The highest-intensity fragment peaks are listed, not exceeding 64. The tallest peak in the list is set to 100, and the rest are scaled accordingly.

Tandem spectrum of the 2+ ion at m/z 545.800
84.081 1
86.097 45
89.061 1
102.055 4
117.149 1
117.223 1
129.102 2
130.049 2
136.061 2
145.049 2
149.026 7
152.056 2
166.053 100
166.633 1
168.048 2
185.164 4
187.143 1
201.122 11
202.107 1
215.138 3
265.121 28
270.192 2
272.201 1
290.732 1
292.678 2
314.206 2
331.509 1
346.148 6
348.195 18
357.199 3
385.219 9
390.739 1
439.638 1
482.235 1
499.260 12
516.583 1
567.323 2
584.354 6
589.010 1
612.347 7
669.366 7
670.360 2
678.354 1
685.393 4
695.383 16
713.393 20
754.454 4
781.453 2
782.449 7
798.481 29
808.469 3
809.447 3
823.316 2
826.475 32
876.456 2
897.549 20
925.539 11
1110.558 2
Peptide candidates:
1. RLDNITLVM[Oxidation]: confident
Monoisotopic mass: 1089.5852 Da
Share of listed intensity explained: 84%
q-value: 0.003
Source protein: Sestrin-1 (SESN1, Q9Y6P5)
Protein positions: 80-88
Taxon: Homo sapiens
Residues the ladder does not order: R1-L2
What each peak is:
166.053  y1
86.097  imm. L/I
826.475  b7
798.481  a7
265.121  y2
713.393  b6
897.549  a8
348.195  b6-H2O²⁺
695.383  b6-H2O
499.260  b4
925.539  b8
201.122  y2-CH4SO
385.219  b3
612.347  b5
584.354  a5
102.055  y1-CH4SO
685.393  a6
215.138  int IT
357.199  b6²⁺
809.447  b7-NH3
808.469  b7-H2O
270.192  b2
314.206  y3-CH4SO
482.235  b4-NH3
187.143  int IT-CO

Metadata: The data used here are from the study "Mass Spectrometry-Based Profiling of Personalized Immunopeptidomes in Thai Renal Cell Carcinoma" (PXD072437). The sample is from Homo sapiens. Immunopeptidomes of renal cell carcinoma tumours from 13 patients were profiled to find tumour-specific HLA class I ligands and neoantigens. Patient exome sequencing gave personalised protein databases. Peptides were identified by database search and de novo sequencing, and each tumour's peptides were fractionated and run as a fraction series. Sample details: material: kidney tumour tissue; clinical group: renal cell carcinoma; extract: HLA class I immunopeptides (W6/32 immunoprecipitation); fraction: 6. Peptides analyzed as is, no protease digest. The mass spectrometer was Q Exactive HF.